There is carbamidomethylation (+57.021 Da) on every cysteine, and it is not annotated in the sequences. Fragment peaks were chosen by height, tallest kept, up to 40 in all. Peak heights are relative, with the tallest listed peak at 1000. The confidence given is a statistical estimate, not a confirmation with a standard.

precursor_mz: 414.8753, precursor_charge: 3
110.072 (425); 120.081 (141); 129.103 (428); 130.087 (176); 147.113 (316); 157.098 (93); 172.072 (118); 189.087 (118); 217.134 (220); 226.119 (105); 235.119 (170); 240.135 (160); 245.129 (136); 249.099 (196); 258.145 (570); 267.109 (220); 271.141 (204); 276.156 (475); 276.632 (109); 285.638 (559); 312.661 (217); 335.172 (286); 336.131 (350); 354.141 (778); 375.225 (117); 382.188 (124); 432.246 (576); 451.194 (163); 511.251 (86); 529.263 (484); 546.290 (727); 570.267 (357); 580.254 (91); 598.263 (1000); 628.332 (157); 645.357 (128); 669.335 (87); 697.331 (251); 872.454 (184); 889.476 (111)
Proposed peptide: SEHPFVNGVEK (confidence 0.99)
Formula: C55H83N15O18 | Precursor error: +0.0 ppm | Observed mass: 1241.604 Da | Order not fixed by the main ion series: S1-H3
Fragment matches:
  598.263 b5
  354.141 b3
  546.290 y5
  432.246 y4
  258.145 y2-18
  529.263 y5-17
  276.156 y2
  129.103 y1-18
  110.072 imm(H)
  570.267 a5
  336.131 b3-18
  147.113 y1
  697.331 b6
  267.109 internal-EH
  217.134 internal-PF-28
  271.141 internal-VNG
  249.099 internal-EH-18
  872.454 y8-17
  130.087 y1-17
  235.119 internal-HP
  451.194 b4
  628.332 y6-17
  120.081 imm(F)
  245.129 internal-PF
  645.357 y6
  382.188 internal-HPF
  172.072 internal-NG
  189.087 a2
  375.225 y3
  889.476 y8
  157.098 internal-GV
  580.254 b5-18
  669.335 a6

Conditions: In terms of species, the sample is from Homo sapiens. The data were collected using HCD fragmentation.